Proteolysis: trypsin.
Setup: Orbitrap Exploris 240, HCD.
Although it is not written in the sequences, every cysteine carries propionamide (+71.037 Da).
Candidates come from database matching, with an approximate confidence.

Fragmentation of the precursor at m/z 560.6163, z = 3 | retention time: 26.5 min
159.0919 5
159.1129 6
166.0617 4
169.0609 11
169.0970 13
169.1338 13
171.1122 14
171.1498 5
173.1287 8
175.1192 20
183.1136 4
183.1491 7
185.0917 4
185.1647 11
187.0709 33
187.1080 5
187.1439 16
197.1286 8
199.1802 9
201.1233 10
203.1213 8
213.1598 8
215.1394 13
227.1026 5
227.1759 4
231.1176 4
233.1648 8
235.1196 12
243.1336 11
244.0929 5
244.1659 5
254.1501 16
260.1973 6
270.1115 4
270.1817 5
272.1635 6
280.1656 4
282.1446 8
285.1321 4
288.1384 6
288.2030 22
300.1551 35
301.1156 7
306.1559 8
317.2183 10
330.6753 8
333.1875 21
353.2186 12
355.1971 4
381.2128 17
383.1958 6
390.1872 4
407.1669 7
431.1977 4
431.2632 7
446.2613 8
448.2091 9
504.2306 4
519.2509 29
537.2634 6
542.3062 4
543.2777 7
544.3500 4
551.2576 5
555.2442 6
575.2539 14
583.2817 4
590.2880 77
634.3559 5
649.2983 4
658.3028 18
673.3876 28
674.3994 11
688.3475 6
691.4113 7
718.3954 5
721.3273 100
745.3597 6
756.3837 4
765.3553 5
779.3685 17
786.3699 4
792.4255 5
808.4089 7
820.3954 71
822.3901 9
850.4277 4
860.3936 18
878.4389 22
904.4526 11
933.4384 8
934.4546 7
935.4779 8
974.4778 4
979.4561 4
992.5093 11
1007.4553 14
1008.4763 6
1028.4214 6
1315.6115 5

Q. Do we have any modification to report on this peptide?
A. Nope.

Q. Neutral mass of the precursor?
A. Take the m/z, subtract 1.00728, multiply what remains by 3, and you get 1678.827 Da.

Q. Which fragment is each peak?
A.
mz,ion
673.39,y6
860.39,b9
1007.46,b10
575.25,b6
169.10,b2
992.51,y9
317.22,y3
446.26,y4
306.16,b3
935.48,y8
543.28,y5-NH3
159.11,y3²⁺
688.35,b7
745.36,b8
260.20,y2
756.38,y14²⁺
974.48,y9-H2O
504.23,b10²⁺

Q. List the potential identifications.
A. APHPGDIGDFINEGLK (confidence 0.99)

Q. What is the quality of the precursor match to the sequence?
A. Calculated m/z 560.6178 implies an error of -2.6 ppm.

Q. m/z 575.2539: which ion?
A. Identity of m/z 575.2539: b6 - the first 6 residues (APHPGD), charge 1+.

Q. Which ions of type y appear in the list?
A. y2, y3, y4, y6, y8, y9 and y14.